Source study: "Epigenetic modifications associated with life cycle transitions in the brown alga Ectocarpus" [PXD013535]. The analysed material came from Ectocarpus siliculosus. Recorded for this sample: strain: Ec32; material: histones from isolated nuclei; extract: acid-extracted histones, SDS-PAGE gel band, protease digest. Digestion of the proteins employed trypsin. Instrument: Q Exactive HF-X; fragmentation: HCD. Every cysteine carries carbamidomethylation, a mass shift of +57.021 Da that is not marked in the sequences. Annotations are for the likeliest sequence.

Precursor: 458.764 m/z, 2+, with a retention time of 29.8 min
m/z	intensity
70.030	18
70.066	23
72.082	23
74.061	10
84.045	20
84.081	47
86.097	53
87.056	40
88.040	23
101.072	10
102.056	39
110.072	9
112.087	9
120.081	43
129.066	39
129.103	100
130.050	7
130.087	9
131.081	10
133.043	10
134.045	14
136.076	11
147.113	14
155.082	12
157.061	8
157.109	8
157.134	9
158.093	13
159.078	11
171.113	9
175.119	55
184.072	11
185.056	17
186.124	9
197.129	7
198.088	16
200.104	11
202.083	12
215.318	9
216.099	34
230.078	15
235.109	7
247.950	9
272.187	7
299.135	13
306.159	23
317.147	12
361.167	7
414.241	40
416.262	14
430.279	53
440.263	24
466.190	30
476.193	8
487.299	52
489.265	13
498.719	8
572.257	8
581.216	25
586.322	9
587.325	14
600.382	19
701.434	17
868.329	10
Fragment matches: {"175.119": "y1 +R", "416.262": "y4 +AVA", "487.299": "y5 +A", "600.382": "y6 +I", "701.434": "y7 +T", "216.099": "b2 +TN", "317.147": "b3 +T", "157.109": "y1-H2O", "158.093": "y1-NH3", "198.088": "b2-H2O", "299.135": "b3-H2O", "74.061": "a1", "72.082": "V immonium", "86.097": "L/I immonium", "87.056": "N immonium", "112.087": "R-NH3 immonium"}
Suggested sequence: TNTIAAVAR
Assignment confidence: 99%
Theoretical neutral mass: 915.5138 Da | Cleavages seen: 5 of 8 | Protein match: asparagine--tRNA ligase (ASNRS, D7G2B1) | Neutral mass: 915.513 Da